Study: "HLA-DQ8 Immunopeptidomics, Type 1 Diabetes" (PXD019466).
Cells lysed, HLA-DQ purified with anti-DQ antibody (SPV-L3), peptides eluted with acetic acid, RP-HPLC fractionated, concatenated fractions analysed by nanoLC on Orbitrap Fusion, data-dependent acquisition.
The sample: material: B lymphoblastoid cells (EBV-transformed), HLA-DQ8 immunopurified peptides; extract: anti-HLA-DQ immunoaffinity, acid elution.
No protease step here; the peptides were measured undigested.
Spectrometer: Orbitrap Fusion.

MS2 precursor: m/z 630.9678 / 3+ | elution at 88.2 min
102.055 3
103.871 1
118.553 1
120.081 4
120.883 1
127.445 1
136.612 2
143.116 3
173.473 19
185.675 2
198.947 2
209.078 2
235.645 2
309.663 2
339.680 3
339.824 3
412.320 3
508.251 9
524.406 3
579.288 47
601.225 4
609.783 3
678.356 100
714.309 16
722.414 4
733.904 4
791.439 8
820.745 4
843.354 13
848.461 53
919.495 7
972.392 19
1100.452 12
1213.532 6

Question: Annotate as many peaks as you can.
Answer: y6 678.356 | y8 848.461 | y5 579.288 | b8 972.392 | b6 714.309 | b7 843.354 | b10 1100.452 | y4 508.251 | y7 791.439 | y9 919.495 | b11 1213.532 | immonium F 120.081 | b5 601.225 | immonium E 102.055 | y6++ 339.680

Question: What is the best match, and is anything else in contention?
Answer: WPSDDIEEAGIVAREFG
Confidence: secure
Close rivals: nothing close

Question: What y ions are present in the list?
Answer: y4, y5, y6, y7, y8 and y9.

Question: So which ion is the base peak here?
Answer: Ion y6 is the peak at m/z 678.356: the last 6 residues (VAREFG), charge 1+.

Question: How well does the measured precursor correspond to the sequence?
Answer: The calculated m/z comes out at 630.9671, for an error of +1.1 ppm.

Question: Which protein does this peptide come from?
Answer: Cochlin (COCH, O43405), residues 277 to 293.